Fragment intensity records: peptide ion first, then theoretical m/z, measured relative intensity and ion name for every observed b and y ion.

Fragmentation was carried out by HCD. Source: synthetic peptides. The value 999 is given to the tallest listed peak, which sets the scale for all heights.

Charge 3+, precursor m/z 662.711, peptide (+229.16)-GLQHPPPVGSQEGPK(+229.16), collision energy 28
333.200	120 [b4^2]
376.276	10 [y1]
381.727	70 [b5^2]
400.276	10 [b2]
430.253	10 [b6^2]
473.328	40 [y2]
528.334	140 [b3]
530.350	100 [y3]
556.824	30 [b9^2]
564.317	50 [y9^2]
600.340	20 [b10^2]
612.843	190 [y10^2]
659.393	60 [y4]
661.369	999 [y11^2]
664.370	70 [b11^2]
665.393	529 [b4]
728.891	70 [b12^2]
729.899	20 [y12^2]
757.402	30 [b13^2]
762.446	10 [b5]
787.451	10 [y5]
874.483	10 [y6]
931.505	30 [y7]
1127.626	30 [y9]
1224.679	30 [y10]

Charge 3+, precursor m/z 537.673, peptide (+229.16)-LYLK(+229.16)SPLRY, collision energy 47
182.081	40 [y1]
338.182	80 [y2]
343.254	709 [b1]
451.266	30 [y3]
488.833	969 [b4^2]
496.808	20 [y6^2]
506.318	999 [b2]
532.349	549 [b5^2]
548.319	220 [y4]
553.350	210 [y7^2]
619.402	330 [b3]
634.882	80 [y8^2]
635.351	160 [y5]
637.418	150 [b7^2]
992.609	40 [y6]
1105.693	90 [y7]
1268.756	50 [y8]

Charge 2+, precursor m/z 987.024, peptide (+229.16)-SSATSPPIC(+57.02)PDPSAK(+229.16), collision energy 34
317.202	70 [b1]
376.276	150 [y1]
404.234	110 [b2]
447.313	60 [y2]
475.271	170 [b3]
502.258	10 [y7^2]
534.345	40 [y3]
576.319	250 [b4]
631.398	999 [y4]
655.852	80 [y10^2]
663.351	330 [b5]
746.425	20 [y5]
760.404	20 [b6]
843.477	150 [y6]
857.457	10 [b7]
970.541	60 [b8]
1003.508	70 [y7]
1116.592	10 [y8]
1130.571	40 [b9]
1213.645	50 [y9]
1310.698	100 [y10]
1342.651	70 [b11]
1397.730	10 [y11]

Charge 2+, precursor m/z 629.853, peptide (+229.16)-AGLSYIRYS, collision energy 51
106.050	10 [y1]
269.113	50 [y2]
301.207	210 [b1]
358.229	480 [b2]
425.214	50 [y3]
471.313	619 [b3]
538.298	40 [y4]
558.345	999 [b4]
701.362	20 [y5]
721.408	180 [b5]
834.492	40 [b6]

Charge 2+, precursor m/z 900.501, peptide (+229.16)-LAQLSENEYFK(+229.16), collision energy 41
343.254	999 [b1]
376.276	500 [y1]
414.291	889 [b2]
523.344	340 [y2]
542.350	939 [b3]
655.434	240 [b4]
686.407	180 [y3]
742.466	140 [b5]
815.450	50 [y4]
871.509	100 [b6]
929.493	50 [y5]
985.552	90 [b7]
1058.536	20 [y6]
1114.594	70 [b8]
1145.568	40 [y7]
1258.652	20 [y8]
1277.657	10 [b9]

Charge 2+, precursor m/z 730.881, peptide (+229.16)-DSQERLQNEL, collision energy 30
261.145	21 [y2]
345.197	562 [b1]
375.187	62 [y3]
423.219	250 [b5^2]
432.229	83 [b2]
479.761	62 [b6^2]
543.791	187 [b7^2]
560.288	146 [b3]
600.812	312 [b8^2]
665.333	999 [b9^2]
689.330	229 [b4]
772.431	187 [y6]
845.431	42 [b5]
901.474	42 [y7]
1029.532	42 [y8]
1086.574	42 [b7]
1116.564	354 [y9]

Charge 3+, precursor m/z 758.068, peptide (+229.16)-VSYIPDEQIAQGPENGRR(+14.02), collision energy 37
189.135	340 [y1]
201.632	20 [y3^2]
258.654	170 [y4^2]
329.239	180 [b1]
371.701	60 [y6^2]
400.212	80 [y7^2]
402.257	20 [y3]
416.271	130 [b2]
464.241	40 [y8^2]
499.760	100 [y9^2]
516.300	40 [y4]
556.302	40 [y10^2]
579.334	410 [b3]
620.331	110 [y11^2]
684.853	490 [y12^2]
692.418	999 [b4]
742.395	60 [y6]
790.892	220 [y14^2]
799.417	80 [y7]
847.434	30 [y15^2]
904.498	260 [b6]
927.476	60 [y8]
928.966	30 [y16^2]
972.482	220 [y17^2]
998.513	70 [y9]
1033.540	190 [b7]
1161.599	200 [b8]
1274.683	30 [b9]

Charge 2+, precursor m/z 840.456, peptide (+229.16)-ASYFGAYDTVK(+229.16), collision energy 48
301.207	959 [b1]
376.276	659 [y1]
388.239	999 [b2]
475.344	160 [y2]
551.303	569 [b3]
576.392	210 [y3]
691.419	50 [y4]
698.371	230 [b4]
755.393	410 [b5]
826.430	150 [b6]
1104.520	120 [b8]

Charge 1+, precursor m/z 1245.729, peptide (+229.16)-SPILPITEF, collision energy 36
317.202	480 [b1]
396.177	30 [y3]
414.255	80 [b2]
527.339	999 [b3]
606.313	70 [y5]
640.423	629 [b4]
719.397	10 [y6]
737.476	60 [b5]
850.560	50 [b6]
951.608	20 [b7]

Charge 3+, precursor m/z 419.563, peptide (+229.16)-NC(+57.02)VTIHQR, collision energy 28
175.119	150 [y1]
220.622	310 [y3^2]
277.164	120 [y4^2]
303.178	240 [y2]
327.688	140 [y5^2]
344.213	220 [b1]
377.222	10 [y6^2]
440.236	869 [y3]
477.755	30 [b6^2]
504.244	999 [b2]
541.784	10 [b7^2]
553.320	450 [y4]
603.312	310 [b3]
654.368	849 [y5]
704.360	340 [b4]
753.437	20 [y6]
817.444	80 [b5]

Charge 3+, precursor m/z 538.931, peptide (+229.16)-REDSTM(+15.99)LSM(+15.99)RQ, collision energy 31
147.076	44 [y1]
258.161	29 [b2^2]
303.178	15 [y2]
315.674	999 [b3^2]
359.190	59 [b4^2]
399.186	15 [y6^2]
409.714	44 [b5^2]
450.213	15 [y3]
483.232	103 [b6^2]
537.245	103 [y4]
539.774	88 [b7^2]
583.290	73 [b8^2]
650.329	73 [y5]
656.807	29 [b9^2]
797.364	29 [y6]
985.444	59 [y8]

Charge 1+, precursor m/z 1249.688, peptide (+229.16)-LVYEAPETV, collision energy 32
219.134	10 [y2]
343.254	360 [b1]
442.323	460 [b2]
445.229	100 [y4]
516.266	30 [y5]
605.386	310 [b3]
734.429	999 [b4]
805.466	699 [b5]
902.518	20 [b6]
1031.561	70 [b7]
1132.609	30 [b8]

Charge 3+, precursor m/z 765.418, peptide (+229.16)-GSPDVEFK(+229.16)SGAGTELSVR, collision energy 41
175.119	829 [y1]
274.187	90 [y2]
287.192	360 [b1]
361.219	110 [y3]
374.224	549 [b2]
474.303	390 [y4]
586.303	999 [b4]
603.346	40 [y5]
659.874	190 [b8^2]
667.385	80 [y11^2]
685.372	160 [b5]
703.390	80 [b9^2]
704.394	60 [y6]
731.901	110 [b10^2]
740.920	130 [y12^2]
761.415	120 [y7]
767.419	90 [b11^2]
795.930	100 [b12^2]
814.414	230 [b6]
832.452	110 [y8]
846.454	110 [b13^2]
854.975	170 [y14^2]
889.474	190 [y9]
910.975	160 [b14^2]
961.015	80 [y16^2]
961.483	160 [b7]
976.506	310 [y10]
1004.531	40 [y17^2]
1060.567	120 [b17^2]
1333.764	40 [y11]